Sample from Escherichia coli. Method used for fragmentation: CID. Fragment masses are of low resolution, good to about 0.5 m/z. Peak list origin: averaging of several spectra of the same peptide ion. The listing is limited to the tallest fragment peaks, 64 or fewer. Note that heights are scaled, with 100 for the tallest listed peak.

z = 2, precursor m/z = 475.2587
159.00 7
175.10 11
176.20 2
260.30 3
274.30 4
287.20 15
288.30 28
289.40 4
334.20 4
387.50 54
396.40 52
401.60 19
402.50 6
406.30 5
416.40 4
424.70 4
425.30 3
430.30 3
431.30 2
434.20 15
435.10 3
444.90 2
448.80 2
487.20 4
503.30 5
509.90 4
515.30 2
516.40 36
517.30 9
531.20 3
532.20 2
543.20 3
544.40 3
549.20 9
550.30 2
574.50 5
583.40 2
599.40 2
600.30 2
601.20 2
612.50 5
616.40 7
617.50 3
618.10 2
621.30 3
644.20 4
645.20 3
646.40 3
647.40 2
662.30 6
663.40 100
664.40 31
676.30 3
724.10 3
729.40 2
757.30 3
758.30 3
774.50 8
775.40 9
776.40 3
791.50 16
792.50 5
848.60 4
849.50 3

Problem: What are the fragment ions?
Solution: {"b2": 159.00, "y1": 175.10, "b3": 287.20, "y2": 288.30, "y6(2+)": 396.40, "b4": 434.20, "b4 iso1": 435.10, "y4": 516.40, "y4 iso1": 517.30, "b5-H2O": 531.20, "b5": 549.20, "b5 iso1": 550.30, "b6": 662.30, "y5": 663.40, "y5 iso1": 664.40, "b7-H2O": 757.30, "b7-NH3": 758.30, "y6-NH3": 774.50, "b7": 775.40, "b7 iso1": 776.40, "y6": 791.50, "y6 iso1": 792.50}

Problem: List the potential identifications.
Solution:
  TGQFDIIR [99%]